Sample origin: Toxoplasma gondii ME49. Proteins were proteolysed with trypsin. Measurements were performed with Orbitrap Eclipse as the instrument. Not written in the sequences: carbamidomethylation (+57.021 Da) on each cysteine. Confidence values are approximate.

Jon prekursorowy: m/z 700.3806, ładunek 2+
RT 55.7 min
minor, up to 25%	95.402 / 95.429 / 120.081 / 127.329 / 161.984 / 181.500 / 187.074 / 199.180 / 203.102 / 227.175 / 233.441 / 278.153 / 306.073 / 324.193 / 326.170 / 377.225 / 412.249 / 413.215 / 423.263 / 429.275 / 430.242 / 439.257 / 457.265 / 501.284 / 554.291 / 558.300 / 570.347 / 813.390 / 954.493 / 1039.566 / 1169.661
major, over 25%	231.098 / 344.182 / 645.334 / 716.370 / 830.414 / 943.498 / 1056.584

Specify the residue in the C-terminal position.
R, that is, arginine.

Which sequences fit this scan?
TELLLNASGAPTGR (high)

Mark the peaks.
mz,ion
199.180,internal LL-CO
203.102,a2
227.175,internal LL
231.098,b2
326.170,b3-H2O
344.182,b3
413.215,y4-NH3
430.242,y4
439.257,b4-H2O
457.265,b4
501.284,y5
558.300,y6
570.347,b5
645.334,y7
716.370,y8
813.390,y9-NH3
830.414,y9
943.498,y10
1056.584,y11
1169.661,y12

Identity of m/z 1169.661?
The peak at m/z 1169.661 is assigned to y12, which represents the last 12 residues (LLLNASGAPTGR), charge 1+.